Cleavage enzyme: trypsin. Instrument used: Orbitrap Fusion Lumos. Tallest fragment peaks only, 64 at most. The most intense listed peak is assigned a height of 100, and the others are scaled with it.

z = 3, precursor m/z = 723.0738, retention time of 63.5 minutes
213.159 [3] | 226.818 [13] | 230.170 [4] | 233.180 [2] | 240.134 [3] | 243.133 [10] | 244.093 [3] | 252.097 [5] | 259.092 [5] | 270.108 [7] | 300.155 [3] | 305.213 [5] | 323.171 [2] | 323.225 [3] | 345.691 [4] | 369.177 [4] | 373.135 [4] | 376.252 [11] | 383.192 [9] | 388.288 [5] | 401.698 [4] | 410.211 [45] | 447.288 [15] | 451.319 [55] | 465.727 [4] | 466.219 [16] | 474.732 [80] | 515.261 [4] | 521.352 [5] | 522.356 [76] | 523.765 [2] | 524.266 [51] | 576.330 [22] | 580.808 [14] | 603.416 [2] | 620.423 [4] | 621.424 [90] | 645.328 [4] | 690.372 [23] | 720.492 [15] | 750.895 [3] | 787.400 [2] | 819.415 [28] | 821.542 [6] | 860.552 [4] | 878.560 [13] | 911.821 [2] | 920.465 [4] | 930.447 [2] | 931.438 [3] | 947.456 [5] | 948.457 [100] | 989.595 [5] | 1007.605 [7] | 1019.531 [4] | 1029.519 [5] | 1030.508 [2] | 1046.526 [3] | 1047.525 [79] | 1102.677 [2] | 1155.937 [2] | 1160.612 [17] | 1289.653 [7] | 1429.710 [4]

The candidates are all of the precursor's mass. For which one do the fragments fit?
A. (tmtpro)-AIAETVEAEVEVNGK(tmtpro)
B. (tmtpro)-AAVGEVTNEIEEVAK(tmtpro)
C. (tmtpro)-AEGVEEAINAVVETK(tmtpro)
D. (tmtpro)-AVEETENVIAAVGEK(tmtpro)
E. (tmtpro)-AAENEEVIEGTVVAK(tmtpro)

Candidate E.

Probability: 99%
Annotation: 213.159 = VI internal | 243.133 = IE internal | 244.093 = EN internal | 259.092 = EE internal | 300.155 = IEG internal | 305.213 = cleaved tag | 373.135 = ENE internal | 376.252 = b1 | 447.288 = b2 | 451.319 = y1 | 522.356 = y2 | 576.330 = b3 | 603.416 = y3-H2O | 621.424 = y3 | 690.372 = b4 | 720.492 = y4 | 819.415 = b5 | 821.542 = y5 | 860.552 = y6-H2O | 878.560 = y6 | 920.465 = a6 | 930.447 = b6-H2O | 931.438 = b6-NH3 | 948.457 = b6 | 989.595 = y7-H2O | 1007.605 = y7 | 1019.531 = a7 | 1029.519 = b7-H2O | 1030.508 = b7-NH3 | 1047.525 = b7 | 1102.677 = y8-H2O | 1160.612 = b8 | 1289.653 = b9 | 1429.710 = b11-H2O